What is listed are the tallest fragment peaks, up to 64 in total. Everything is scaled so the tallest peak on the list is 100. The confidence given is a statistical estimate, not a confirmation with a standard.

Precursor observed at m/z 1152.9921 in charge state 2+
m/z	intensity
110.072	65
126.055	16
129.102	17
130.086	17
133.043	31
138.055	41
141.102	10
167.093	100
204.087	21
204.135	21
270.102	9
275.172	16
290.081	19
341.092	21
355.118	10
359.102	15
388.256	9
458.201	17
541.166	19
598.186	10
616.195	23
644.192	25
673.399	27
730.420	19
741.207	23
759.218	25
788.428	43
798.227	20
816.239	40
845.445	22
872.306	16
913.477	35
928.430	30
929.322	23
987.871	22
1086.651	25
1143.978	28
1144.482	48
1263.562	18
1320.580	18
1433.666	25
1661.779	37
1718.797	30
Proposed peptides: unidentified
Observed mass: 2303.970 Da

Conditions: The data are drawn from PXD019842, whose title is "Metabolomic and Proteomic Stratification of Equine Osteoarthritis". Organism(s): Equus caballus. Sample details: material: synovial fluid; extract: native (no depletion). Digestion enzyme: trypsin. Source instrument: Q Exactive.